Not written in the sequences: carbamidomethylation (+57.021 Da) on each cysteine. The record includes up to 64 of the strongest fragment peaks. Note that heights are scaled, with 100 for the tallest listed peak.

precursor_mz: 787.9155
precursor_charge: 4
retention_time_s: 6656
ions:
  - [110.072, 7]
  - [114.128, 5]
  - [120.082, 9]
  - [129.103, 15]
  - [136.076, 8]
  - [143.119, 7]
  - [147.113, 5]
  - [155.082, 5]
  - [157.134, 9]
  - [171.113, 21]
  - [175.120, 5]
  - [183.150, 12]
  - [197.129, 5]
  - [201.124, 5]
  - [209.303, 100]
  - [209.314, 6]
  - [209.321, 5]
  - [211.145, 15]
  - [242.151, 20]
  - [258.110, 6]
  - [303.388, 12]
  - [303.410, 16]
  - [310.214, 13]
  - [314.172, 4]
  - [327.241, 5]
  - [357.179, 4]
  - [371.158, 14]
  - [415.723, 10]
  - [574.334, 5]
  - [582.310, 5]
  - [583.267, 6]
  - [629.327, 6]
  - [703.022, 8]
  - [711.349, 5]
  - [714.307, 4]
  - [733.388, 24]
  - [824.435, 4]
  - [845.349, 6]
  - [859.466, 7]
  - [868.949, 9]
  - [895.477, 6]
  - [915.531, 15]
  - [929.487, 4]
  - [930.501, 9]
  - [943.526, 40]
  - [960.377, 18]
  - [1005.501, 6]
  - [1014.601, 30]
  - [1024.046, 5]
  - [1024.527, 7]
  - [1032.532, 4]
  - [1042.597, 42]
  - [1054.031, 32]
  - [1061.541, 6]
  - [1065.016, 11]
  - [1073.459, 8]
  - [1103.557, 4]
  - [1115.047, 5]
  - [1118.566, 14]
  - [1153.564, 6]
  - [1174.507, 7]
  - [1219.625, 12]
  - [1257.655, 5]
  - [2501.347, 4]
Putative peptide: VAAIEAGVPIVPGTDGPVTTKEEALEFCKK and a sodium ion in place of a proton (+21.982 Da), position not fixed by the fragments, tentative, 40%; alternatively something unlisted, tentative, 60%
What each peak is:
120.082	immonium F
129.103	y1-H2O
143.119	a2
147.113	y1
171.113	b2
242.151	b3
310.214	internal VPI
314.172	internal EAL
371.158	internal PGTD
582.310	y4
703.022	y19³⁺
711.349	y5
733.388	b8
824.435	y6
868.949	y15²⁺
895.477	y7
915.531	a10
943.526	b10
1005.501	y18²⁺
1014.601	a11
1024.527	y8
1042.597	b11
1054.031	y19²⁺
1103.557	y20²⁺
1153.564	y9

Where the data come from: The sample under study is from Drosophila melanogaster. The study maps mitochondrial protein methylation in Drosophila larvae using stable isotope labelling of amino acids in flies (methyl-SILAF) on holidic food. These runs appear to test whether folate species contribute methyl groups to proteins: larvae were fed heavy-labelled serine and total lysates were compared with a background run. Proteolysis: trypsin. Fragmentation mode: HCD.